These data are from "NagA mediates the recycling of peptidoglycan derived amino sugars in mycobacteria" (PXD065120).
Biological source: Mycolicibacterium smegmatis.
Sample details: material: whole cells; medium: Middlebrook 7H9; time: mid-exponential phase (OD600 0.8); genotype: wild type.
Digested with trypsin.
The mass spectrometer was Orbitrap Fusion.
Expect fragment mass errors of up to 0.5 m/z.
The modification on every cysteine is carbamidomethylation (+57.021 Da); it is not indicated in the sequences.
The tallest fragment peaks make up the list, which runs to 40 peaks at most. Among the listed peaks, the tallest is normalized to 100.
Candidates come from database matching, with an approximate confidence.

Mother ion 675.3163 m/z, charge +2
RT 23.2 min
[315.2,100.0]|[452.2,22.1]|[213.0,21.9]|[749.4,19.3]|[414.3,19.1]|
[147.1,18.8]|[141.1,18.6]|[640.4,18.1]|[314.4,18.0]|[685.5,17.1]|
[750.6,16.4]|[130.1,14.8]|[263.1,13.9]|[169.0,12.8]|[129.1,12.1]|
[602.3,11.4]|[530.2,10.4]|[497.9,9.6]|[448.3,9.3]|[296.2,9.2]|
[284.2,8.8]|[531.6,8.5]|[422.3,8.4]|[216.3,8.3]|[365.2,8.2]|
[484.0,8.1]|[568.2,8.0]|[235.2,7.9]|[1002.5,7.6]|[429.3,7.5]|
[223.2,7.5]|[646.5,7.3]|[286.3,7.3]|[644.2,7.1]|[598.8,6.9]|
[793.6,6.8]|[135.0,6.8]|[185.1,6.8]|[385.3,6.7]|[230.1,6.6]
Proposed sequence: APDTTDPTVSAM(ox)K (confidence 99%)
Elemental formula: C55H92N14O23S
Explained intensity: 26%
Bond coverage: 7 of 12
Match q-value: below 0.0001
Protein's organism: Mycolicibacterium smegmatis
Precursor neutral mass: 1348.618 Da
Marked peaks: 147.1 is y1 +K, 365.2 is y3 +AM(ox), 452.2 is y4 +S, 749.4 is y7 +PTV, 169.0 is b2 +AP, 284.2 is b3 +D, 385.3 is b4 +T, 129.1 is y1-H2O, 130.1 is y1-NH3, 141.1 is a2